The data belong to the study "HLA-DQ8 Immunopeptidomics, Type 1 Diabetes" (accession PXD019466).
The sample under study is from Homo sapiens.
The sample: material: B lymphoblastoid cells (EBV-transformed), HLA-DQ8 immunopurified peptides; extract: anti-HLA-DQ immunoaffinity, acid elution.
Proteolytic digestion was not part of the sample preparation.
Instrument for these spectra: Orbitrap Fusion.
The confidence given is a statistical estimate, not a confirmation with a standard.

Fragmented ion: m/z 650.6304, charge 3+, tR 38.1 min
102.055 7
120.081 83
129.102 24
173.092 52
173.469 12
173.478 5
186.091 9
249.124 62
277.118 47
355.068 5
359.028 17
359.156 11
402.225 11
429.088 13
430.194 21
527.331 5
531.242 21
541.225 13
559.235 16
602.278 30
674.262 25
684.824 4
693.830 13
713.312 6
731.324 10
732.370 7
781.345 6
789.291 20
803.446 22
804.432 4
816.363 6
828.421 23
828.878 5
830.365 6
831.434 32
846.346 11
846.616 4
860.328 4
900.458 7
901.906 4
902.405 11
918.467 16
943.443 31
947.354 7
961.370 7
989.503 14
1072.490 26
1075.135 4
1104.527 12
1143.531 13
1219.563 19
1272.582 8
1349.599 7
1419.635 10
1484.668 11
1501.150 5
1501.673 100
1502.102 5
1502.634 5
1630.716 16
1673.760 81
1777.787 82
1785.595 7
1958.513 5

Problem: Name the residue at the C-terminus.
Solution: Glycine, G.

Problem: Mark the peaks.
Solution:
- immonium E, 102.055
- immonium F, 120.081
- y2, 173.092
- a2, 249.124
- b2, 277.118
- int KDD, 359.156
- int AKDD, 430.194
- y5, 531.242
- y6, 602.278
- y7-18, 713.312
- y7, 731.324
- b6, 732.370
- y16-17^2, 828.878
- b7, 831.434
- y8, 846.346
- b8-18, 900.458
- y17^2, 901.906
- b8, 918.467
- y9, 961.370
- b9, 989.503
- b10, 1104.527
- b11, 1219.563
- b13, 1419.635
- y16, 1673.760
- b16, 1777.787

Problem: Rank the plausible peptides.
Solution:
1) FEIERGVSADDEAKDDPG - 99%

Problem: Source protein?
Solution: Nephronectin (NPNT, Q6UXI9), residues 399 to 416.

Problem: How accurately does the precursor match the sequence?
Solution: Against the calculated m/z of 650.6290, the error is +2.2 ppm.

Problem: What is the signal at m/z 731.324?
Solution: At m/z 731.324: y7, corresponding to the last 7 residues (EAKDDPG), charge 1+.